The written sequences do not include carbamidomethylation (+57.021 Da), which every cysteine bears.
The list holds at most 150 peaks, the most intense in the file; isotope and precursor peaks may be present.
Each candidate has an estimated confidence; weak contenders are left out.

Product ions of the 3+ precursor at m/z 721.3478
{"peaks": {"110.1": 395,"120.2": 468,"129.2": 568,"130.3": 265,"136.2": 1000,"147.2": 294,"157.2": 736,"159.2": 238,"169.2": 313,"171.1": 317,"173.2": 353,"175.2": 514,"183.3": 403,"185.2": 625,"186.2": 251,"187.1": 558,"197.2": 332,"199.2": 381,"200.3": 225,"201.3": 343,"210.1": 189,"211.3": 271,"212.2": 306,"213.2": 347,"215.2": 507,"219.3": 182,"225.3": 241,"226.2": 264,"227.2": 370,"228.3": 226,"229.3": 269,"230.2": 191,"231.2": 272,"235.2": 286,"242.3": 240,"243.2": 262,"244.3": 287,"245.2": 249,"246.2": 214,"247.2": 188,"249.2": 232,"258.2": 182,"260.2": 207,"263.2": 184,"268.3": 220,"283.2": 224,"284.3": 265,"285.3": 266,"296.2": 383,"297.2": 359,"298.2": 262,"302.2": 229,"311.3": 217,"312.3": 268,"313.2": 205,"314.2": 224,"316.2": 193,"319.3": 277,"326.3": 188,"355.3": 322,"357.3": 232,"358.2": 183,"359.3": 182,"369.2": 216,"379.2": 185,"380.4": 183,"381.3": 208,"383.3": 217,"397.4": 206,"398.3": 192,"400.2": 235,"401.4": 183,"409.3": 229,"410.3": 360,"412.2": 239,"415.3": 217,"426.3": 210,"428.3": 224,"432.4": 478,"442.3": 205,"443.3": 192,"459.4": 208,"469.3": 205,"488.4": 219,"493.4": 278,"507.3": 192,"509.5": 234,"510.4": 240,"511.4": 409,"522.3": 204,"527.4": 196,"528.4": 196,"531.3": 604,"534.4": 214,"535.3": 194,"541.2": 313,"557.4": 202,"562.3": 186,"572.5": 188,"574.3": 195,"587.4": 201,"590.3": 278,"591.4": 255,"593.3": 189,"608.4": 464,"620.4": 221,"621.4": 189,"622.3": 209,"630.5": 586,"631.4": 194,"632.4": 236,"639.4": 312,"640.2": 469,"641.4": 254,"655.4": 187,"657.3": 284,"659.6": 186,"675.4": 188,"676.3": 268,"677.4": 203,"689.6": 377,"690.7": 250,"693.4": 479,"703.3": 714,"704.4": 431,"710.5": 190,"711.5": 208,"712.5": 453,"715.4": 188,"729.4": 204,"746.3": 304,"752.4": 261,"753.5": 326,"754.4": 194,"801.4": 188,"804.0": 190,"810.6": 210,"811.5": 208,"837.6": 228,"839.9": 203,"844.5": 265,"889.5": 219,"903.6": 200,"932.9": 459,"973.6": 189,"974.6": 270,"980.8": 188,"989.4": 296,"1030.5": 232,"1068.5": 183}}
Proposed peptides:
#1 DVVNEM[+15.9949]GEELDADVVVIGSR (prob. 99%)
Molecular formula: C89H148N24O36S | Precursor error: +0.3 ppm | Share of listed intensity explained: 18% | Cleavages seen: 12 of 19 | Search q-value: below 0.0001 | Measured neutral mass: 2161.022 Da | Stretches of unproven order: D1-V2, M6-E9, L10-A12, G18-S19
Explained peaks: 157.2 y1-H2O | 531.3 y5 | 630.5 y6 | 187.1 a2 | 175.2 y1 | 215.2 b2 | 432.4 y4 | 296.2 b3-H2O | 410.3 b4-H2O | 197.2 b2-H2O | 319.3 y3 | 974.6 y18++ | 844.5 y8 | 302.2 y3-NH3 | 314.2 b3 | 428.3 b4 | 415.3 y4-NH3 | 729.4 y7 | 557.4 b5 | 631.4 y6 isotope | 572.5 y11++

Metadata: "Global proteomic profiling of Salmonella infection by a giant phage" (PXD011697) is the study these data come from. The material is from Salmonella phage SPN3US. The proteins underwent trypsin digestion. Instrument | Orbitrap Fusion Lumos. MS2 resolution: low (0.5 m/z tolerance).